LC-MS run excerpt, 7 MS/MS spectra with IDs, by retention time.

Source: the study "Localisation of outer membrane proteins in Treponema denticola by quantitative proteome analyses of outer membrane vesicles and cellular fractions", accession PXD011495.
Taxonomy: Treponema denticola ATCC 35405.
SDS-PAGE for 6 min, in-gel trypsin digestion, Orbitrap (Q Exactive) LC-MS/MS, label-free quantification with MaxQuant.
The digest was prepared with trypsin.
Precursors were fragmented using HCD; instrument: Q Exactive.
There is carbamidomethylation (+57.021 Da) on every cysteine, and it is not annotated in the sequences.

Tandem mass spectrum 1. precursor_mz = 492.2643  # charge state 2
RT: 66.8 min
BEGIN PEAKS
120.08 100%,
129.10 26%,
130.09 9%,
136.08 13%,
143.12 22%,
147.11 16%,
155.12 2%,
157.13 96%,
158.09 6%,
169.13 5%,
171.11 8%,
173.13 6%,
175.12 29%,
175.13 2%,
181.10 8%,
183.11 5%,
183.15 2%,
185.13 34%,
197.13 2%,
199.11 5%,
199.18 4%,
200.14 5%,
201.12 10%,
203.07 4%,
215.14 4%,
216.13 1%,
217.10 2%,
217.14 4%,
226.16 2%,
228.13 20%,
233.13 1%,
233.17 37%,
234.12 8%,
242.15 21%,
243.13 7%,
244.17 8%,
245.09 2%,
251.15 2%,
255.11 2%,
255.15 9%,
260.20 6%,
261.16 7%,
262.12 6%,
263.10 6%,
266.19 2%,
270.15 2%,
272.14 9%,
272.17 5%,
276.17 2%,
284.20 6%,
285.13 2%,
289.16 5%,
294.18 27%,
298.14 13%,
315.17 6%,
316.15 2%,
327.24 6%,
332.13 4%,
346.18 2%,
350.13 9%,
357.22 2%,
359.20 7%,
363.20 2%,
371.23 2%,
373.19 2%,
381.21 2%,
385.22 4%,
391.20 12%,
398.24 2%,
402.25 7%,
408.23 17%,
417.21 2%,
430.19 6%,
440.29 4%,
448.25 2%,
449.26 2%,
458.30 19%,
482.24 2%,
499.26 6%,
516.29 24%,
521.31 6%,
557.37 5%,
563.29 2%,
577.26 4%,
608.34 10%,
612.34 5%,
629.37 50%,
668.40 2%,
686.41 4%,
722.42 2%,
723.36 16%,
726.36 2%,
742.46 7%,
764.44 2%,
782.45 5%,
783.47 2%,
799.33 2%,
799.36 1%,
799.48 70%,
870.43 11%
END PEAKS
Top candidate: IFDSLNFK (prob. 99%)
Interpreted peaks: 120.08 -> immonium F; 233.17 -> a2; 294.18 -> y2; 129.10 -> y1-H2O; 408.23 -> y3; 147.11 -> y1; 723.36 -> y6; 298.14 -> int(DSL-H2O); 391.20 -> y3-NH3; 870.43 -> y7; 608.34 -> y5; 350.13 -> int(FDS); 130.09 -> y1-NH3; 261.16 -> b2; 430.19 -> int(DSLN); 521.31 -> y4; 315.17 -> int(SLN); 332.13 -> int(FDS-H2O); 316.15 -> int(DSL); 276.17 -> y2-H2O

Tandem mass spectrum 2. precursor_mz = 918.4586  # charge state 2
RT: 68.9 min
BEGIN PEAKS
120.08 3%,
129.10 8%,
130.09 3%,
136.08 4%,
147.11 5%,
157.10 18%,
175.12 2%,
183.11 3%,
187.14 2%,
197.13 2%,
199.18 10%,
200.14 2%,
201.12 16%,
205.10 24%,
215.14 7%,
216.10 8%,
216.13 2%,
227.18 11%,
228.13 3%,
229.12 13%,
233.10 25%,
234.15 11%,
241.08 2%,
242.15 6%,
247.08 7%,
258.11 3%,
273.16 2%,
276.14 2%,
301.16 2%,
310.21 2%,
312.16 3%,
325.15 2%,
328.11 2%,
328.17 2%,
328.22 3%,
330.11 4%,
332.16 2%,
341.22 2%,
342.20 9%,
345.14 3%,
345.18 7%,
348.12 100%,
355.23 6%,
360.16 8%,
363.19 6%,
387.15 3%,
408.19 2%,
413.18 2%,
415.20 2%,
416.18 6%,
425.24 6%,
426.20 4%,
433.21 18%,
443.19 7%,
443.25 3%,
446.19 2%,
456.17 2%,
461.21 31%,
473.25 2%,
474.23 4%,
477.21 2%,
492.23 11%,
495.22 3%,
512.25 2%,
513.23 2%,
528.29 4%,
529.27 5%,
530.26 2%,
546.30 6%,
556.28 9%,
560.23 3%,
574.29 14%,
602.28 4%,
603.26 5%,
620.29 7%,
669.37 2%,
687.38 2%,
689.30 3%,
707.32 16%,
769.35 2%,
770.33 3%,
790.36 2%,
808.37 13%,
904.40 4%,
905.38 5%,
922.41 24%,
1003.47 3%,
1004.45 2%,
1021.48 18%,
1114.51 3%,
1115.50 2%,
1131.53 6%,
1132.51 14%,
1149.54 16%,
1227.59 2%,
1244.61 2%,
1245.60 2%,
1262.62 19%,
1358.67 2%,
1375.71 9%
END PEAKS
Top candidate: TMDILIQVNTSQEESK (prob. 99%)
Interpreted peaks: 348.12 -> b3; 461.21 -> b4; 233.10 -> b2; 205.10 -> a2; 922.41 -> y8; 1262.62 -> y11; 1021.48 -> y9; 433.21 -> a4; 1149.54 -> y10; 201.12 -> int(DI-CO); 707.32 -> y6; 1132.51 -> y10-NH3; 574.29 -> b5; 229.12 -> int(DI); 808.37 -> y7; 227.18 -> int(IL); 234.15 -> y2; 492.23 -> y4; 199.18 -> int(IL-CO); 556.28 -> b5-H2O; 1375.71 -> y12; 342.20 -> int(DIL); 129.10 -> y1-H2O; 216.10 -> int(NT); 360.16 -> int(MDI); 345.18 -> y3-H2O; 247.08 -> int(MD); 443.19 -> b4-H2O; 620.29 -> y5; 242.15 -> int(IQ); 546.30 -> a5; 363.19 -> y3; 1131.53 -> y10-H2O; 355.23 -> int(LIQ); 603.26 -> y5-NH3; 147.11 -> y1; 905.38 -> y8-NH3; 330.11 -> b3-H2O; 602.28 -> y5-H2O; 904.40 -> y8-H2O; 258.11 -> int(QE); 1003.47 -> y9-H2O; 387.15 -> int(QEE); 228.13 -> int(QV); 130.09 -> y1-NH3; 345.14 -> int(SQE); 216.13 -> y2-H2O; 1004.45 -> y9-NH3; 1245.60 -> y11-NH3; 790.36 -> y7-H2O; 473.25 -> int(MDIL); 1244.61 -> y11-H2O; 200.14 -> int(QV-CO); 341.22 -> int(IQV); 687.38 -> b6; 446.19 -> int(TSQE); 1358.67 -> y12-NH3; 669.37 -> b6-H2O

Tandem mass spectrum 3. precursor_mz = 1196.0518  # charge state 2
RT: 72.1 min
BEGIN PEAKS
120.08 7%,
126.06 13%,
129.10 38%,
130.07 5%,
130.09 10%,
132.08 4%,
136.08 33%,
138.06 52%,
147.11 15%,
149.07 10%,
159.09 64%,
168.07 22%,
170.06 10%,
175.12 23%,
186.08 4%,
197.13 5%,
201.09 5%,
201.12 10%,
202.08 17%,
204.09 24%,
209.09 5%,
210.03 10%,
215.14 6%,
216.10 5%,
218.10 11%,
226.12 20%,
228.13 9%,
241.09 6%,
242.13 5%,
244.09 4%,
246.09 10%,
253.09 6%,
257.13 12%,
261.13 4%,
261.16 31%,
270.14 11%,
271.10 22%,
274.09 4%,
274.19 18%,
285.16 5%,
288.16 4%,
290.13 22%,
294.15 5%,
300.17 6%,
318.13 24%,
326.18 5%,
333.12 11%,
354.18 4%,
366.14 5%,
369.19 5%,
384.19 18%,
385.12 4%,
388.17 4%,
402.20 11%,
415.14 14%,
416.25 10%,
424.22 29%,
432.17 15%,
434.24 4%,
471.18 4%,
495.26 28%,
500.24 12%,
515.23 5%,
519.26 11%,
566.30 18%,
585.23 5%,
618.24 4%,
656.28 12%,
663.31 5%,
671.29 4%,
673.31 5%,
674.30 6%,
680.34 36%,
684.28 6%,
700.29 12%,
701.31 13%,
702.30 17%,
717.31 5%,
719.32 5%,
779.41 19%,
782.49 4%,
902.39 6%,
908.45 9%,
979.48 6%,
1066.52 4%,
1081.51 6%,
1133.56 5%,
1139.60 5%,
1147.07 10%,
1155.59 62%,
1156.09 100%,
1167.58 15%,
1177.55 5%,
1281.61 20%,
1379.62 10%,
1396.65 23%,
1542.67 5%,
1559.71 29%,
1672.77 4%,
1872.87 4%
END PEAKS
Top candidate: WMNSSLIYDNTSAEVNAAYNK (prob. 99%)
Interpreted peaks: 159.09 -> immonium W; 129.10 -> y1-H2O; 680.34 -> y6; 136.08 -> immonium Y; 261.16 -> y2; 424.22 -> y3; 1559.71 -> y14; 495.26 -> y4; 318.13 -> b2; 1396.65 -> y13; 290.13 -> a2; 1281.61 -> y12; 779.41 -> y7; 566.30 -> y5; 702.30 -> b6-NH3; 147.11 -> y1; 1167.58 -> y11; 432.17 -> b3; 415.14 -> b3-NH3; 701.31 -> b6-H2O; 257.13 -> int(NAA); 270.14 -> int(SSL-H2O); 402.20 -> int(NSSL); 333.12 -> int(MNS); 130.09 -> y1-NH3; 1379.62 -> y13-NH3; 908.45 -> y8; 979.48 -> y9; 663.31 -> y6-NH3; 285.16 -> int(VNA); 719.32 -> b6; 1542.67 -> y14-NH3; 1672.77 -> y15; 1066.52 -> y10; 288.16 -> int(SSL); 1872.87 -> y17

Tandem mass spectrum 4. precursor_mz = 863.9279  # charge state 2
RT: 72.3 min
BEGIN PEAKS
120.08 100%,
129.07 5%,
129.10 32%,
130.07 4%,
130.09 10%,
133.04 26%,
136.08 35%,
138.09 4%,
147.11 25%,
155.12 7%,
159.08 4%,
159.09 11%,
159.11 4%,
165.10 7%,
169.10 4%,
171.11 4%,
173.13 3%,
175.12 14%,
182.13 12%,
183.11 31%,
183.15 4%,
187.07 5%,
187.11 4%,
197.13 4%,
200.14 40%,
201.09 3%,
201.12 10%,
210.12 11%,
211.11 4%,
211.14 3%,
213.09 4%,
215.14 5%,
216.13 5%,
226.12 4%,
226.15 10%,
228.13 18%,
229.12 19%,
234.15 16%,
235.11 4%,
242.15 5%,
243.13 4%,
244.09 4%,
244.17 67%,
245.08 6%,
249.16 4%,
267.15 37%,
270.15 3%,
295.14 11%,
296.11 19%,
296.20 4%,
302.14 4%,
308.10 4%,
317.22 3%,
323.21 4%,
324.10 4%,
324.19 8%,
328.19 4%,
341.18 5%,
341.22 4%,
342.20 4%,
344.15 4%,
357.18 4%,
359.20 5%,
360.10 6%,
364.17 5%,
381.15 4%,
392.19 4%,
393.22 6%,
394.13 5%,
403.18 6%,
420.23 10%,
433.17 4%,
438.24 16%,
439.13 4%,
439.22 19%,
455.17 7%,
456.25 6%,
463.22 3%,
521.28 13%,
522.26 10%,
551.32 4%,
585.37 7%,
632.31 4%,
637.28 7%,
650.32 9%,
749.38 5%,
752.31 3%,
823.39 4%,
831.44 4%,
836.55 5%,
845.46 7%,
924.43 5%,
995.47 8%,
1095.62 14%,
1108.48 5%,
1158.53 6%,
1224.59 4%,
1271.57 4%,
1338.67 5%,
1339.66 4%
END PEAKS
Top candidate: QVLDLYATSVDYDPK (prob. 99%)
Interpreted peaks: 244.17 -> y2; 200.14 -> a2; 136.08 -> immonium Y; 129.10 -> y1-H2O; 147.11 -> y1; 439.22 -> b4-NH3; 228.13 -> b2; 438.24 -> b4-H2O; 210.12 -> b2-H2O; 130.09 -> y1-NH3; 226.15 -> y2-H2O; 522.26 -> y4; 324.19 -> b3-NH3; 995.47 -> y9; 637.28 -> y5; 456.25 -> b4; 1158.53 -> y10; 403.18 -> int(TSVD); 359.20 -> y3; 394.13 -> int(DYD); 924.43 -> y8; 341.18 -> y3-H2O; 211.11 -> b2-NH3; 392.19 -> int(DLY); 341.22 -> b3; 342.20 -> int(LDL); 323.21 -> b3-H2O; 302.14 -> int(SVD); 551.32 -> b5-H2O; 823.39 -> y7; 328.19 -> int(VLD); 463.22 -> int(DLYA)

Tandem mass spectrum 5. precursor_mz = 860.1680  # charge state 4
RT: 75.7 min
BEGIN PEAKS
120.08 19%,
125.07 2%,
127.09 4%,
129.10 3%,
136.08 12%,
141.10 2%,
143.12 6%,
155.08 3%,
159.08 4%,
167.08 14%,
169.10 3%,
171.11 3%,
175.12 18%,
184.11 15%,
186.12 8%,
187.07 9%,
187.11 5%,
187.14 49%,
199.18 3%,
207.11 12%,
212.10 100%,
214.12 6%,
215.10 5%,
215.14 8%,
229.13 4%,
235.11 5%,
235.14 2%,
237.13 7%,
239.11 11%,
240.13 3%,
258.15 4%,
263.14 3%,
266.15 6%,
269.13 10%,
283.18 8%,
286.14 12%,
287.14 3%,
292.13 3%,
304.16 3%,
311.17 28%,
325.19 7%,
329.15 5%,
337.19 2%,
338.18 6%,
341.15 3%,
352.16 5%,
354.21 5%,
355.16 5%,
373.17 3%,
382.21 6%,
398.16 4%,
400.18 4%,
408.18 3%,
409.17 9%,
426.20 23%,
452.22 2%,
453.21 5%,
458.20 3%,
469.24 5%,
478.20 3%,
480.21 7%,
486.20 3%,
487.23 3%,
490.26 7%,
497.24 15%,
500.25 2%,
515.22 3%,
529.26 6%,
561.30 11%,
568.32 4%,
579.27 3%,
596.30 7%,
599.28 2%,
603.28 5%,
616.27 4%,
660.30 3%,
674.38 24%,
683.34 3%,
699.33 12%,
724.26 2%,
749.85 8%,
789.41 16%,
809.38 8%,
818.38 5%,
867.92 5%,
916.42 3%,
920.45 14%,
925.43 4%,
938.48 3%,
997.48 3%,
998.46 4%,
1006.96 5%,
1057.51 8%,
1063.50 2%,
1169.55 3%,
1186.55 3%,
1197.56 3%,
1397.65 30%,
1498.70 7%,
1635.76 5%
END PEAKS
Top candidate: TLPNVDAVSFGPNLYDVHTPNEHMDIASVER (prob. 99%)
Interpreted peaks: 187.14 -> a2; 1397.65 -> y12; 311.17 -> int(PNV); 674.38 -> y6; 426.20 -> int(PNVD); 120.08 -> immonium F; 175.12 -> y1; 789.41 -> y7; 497.24 -> int(PNVDA); 920.45 -> y8; 286.14 -> int(VDA); 136.08 -> immonium Y; 699.33 -> y12^2; 561.30 -> y5; 269.13 -> int(GPN); 749.85 -> y13^2; 215.14 -> b2; 809.38 -> y14-H2O^2; 1057.51 -> y9; 1498.70 -> y13; 325.19 -> int(LPN); 596.30 -> int(PNVDAV); 490.26 -> y4; 529.26 -> y9^2; 338.18 -> int(VHT); 382.21 -> int(GPNL); 352.16 -> int(DVH); 867.92 -> y15^2; 818.38 -> y14^2; 1635.76 -> y14; 1006.96 -> y17^2; 329.15 -> int(NVD); 453.21 -> int(DVHT); 603.28 -> int(PNLYD); 925.43 -> y16^2; 258.15 -> int(AVS); 400.18 -> int(NVDA); 478.20 -> int(PNEH); 292.13 -> int(SFG); 304.16 -> y2; 515.22 -> int(YDVH); 287.14 -> y2-NH3; 341.15 -> int(PNE); 1197.56 -> y21^2; 373.17 -> int(DAVS); 1186.55 -> y10; 916.42 -> y16-H2O^2; 240.13 -> int(AVS-H2O); 452.22 -> y8-NH3^2; 1063.50 -> y18^2

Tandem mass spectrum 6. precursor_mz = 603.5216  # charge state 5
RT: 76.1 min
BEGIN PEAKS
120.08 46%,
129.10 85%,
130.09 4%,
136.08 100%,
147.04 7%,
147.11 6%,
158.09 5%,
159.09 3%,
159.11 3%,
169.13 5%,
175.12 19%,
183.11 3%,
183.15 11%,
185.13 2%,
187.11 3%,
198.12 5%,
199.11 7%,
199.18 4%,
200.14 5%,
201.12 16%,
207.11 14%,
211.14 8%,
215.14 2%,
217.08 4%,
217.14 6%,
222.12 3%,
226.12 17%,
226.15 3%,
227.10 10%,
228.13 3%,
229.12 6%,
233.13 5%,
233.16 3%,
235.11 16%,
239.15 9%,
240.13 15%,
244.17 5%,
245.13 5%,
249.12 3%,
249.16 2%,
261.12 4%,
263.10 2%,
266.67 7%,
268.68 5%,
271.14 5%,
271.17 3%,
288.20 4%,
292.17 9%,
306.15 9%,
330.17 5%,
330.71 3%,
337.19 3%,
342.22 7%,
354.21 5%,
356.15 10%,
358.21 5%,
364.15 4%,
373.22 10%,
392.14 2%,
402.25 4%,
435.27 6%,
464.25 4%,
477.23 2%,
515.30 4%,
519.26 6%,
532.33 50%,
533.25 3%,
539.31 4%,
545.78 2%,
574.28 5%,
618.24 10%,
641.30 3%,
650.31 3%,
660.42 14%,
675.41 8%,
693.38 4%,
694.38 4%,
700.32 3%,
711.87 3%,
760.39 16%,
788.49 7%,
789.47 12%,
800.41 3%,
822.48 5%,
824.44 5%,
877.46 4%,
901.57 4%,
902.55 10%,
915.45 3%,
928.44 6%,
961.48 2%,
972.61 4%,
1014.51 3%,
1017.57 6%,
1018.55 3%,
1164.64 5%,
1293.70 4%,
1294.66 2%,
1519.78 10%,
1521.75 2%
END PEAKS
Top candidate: YPQKPLFTDIYKPEEFDLEKPFLR (prob. 99%)
Interpreted peaks: 136.08 -> immonium Y; 532.33 -> y4; 120.08 -> immonium F; 175.12 -> y1; 226.12 -> int(PQ); 201.12 -> int(DI-CO); 760.39 -> y12^2; 235.11 -> int(FD-CO); 660.42 -> y5; 789.47 -> y6; 183.15 -> int(PL-CO); 1519.78 -> y12; 356.15 -> int(PEE); 227.10 -> int(PE); 902.55 -> y7; 618.24 -> int(PEEFD); 292.17 -> int(YK); 211.14 -> int(PL); 199.11 -> int(PE-CO); 266.67 -> y4^2; 217.14 -> int(PF-CO); 229.12 -> int(DI); 1017.57 -> y8; 435.27 -> y3; 358.21 -> int(PLF); 330.17 -> int(TDI); 1164.64 -> y9; 233.13 -> a2; 198.12 -> int(PQ-CO); 158.09 -> y1-NH3; 245.13 -> int(PF); 354.21 -> int(PQK); 824.44 -> y13^2; 217.08 -> int(TD); 288.20 -> y2; 364.15 -> int(FTD); 515.30 -> y4-NH3; 261.12 -> b2; 1293.70 -> y10; 249.12 -> int(FT); 330.71 -> y5^2; 711.87 -> y11^2; 271.17 -> y2-NH3; 263.10 -> int(FD); 392.14 -> int(EFD); 545.78 -> b9^2

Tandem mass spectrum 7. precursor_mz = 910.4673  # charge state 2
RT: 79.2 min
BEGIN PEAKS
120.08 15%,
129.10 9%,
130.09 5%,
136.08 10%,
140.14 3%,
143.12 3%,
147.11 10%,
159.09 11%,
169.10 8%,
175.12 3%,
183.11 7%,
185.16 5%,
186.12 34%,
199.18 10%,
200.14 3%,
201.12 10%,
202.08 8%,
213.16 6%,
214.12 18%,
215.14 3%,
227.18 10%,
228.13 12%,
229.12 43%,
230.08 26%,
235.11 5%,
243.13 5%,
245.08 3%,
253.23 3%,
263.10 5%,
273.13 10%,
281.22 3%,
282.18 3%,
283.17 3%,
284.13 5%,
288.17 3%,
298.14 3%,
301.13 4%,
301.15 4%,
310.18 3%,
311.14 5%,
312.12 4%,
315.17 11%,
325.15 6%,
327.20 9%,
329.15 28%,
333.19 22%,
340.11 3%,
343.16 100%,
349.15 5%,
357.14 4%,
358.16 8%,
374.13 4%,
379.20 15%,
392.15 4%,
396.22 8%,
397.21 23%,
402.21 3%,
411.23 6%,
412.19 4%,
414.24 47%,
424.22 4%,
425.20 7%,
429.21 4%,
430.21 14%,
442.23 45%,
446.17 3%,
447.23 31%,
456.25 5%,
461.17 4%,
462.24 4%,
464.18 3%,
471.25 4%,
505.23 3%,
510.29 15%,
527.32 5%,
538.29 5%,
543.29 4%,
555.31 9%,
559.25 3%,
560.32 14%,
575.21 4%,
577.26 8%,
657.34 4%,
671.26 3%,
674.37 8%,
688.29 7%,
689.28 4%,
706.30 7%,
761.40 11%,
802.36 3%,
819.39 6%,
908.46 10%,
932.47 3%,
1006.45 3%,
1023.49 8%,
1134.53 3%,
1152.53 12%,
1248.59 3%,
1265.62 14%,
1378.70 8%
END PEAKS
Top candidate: LDNVIIEDFSNLNWK (prob. 99%)
Interpreted peaks: 343.16 -> b3; 414.24 -> a4; 442.23 -> b4; 229.12 -> b2; 186.12 -> int(NV-CO); 447.23 -> y3; 329.15 -> int(DNV); 230.08 -> int(DN); 333.19 -> y2; 214.12 -> int(NV); 120.08 -> immonium F; 1265.62 -> y10; 560.32 -> y4; 430.21 -> y3-NH3; 1152.53 -> y9; 228.13 -> int(NL); 761.40 -> y6; 159.09 -> immonium W; 315.17 -> a3; 908.46 -> y7; 199.18 -> int(II-CO); 227.18 -> int(II); 201.12 -> a2; 147.11 -> y1; 273.13 -> int(NW-CO); 327.20 -> int(NVI); 555.31 -> b5; 129.10 -> y1-H2O; 674.37 -> y5; 1378.70 -> y11; 202.08 -> int(SN); 358.16 -> int(IED); 1023.49 -> y8; 425.20 -> b4-NH3; 325.15 -> b3-H2O; 213.16 -> int(VI); 185.16 -> int(VI-CO); 527.32 -> a5; 130.09 -> y1-NH3; 235.11 -> int(FS); 538.29 -> b5-NH3; 263.10 -> int(DF); 243.13 -> int(IE); 349.15 -> int(FSN); 543.29 -> y4-NH3; 301.13 -> int(NW); 424.22 -> b4-H2O; 657.34 -> y5-NH3; 462.24 -> int(FSNL); 374.13 -> int(EDF-H2O); 429.21 -> int(SNLN); 392.15 -> int(EDF); 471.25 -> int(IIED); 505.23 -> int(IEDF); 1134.53 -> y9-H2O; 200.14 -> int(NL-CO); 245.08 -> int(ED); 1248.59 -> y10-NH3; 464.18 -> int(DFSN); 215.14 -> int(IE-CO)